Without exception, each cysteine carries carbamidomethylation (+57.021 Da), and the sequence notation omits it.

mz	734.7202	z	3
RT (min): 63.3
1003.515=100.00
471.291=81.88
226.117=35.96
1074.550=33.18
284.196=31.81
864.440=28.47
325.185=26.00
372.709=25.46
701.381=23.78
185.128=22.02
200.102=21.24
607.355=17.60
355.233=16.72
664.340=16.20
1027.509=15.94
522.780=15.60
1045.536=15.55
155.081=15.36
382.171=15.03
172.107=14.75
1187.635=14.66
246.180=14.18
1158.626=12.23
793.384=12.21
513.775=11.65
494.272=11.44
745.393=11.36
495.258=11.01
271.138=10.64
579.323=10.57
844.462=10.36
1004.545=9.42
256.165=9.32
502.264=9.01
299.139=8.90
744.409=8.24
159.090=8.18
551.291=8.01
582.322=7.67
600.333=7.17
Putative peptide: QAAQLIHVSNLYYTEPQVK (strong, 90%)
Modifications: none
Molecular formula: C100H156N26O30
Precursor error: -4.2 ppm
Bond coverage: 8 of 18
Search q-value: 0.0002
Protein match: Acetylornithine aminotransferase (argD, A0A0K2G7C3)
Location: 67-85
Neutral mass: 2201.139 Da
Fragment matches:
246.180 → y(2)
471.291 → y(4)
600.333 → y(5)
701.381 → y(6)
864.440 → y(7)
1027.509 → y(8)
200.102 → b(2)
271.138 → b(3)
582.322 → y(5)-18
382.171 → b(4)-17
494.272 → b(5)-18
495.258 → b(5)-17
607.355 → b(6)-18
744.409 → b(7)-18
745.393 → b(7)-17
372.709 → b(7)-18^2+
844.462 → b(8)-17
1045.536 → b(10)-17
522.780 → b(10)-18^2+
1158.626 → b(11)-17
579.323 → b(11)-18^2+
172.107 → a(2)
226.117 → int(PQ)
325.185 → int(PQV)
355.233 → int(QLI)

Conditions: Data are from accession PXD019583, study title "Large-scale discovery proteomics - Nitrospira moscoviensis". Sample from Nitrospira moscoviensis. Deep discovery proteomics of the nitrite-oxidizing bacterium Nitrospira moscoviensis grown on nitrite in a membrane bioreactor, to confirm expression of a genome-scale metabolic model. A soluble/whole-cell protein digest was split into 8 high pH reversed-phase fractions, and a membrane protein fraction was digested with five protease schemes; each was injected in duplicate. The sample: run type: fraction series; strain: M-1; genome: NZ_CP011801.1; material: cells; medium: NOB mineral salts medium with nitrite; setting: membrane bioreactor, steady state; extract: soluble protein fraction, high pH reversed-phase fractionated; fraction: high pH fraction 5. Digestion enzyme: trypsin. Spectrometer: Q Exactive.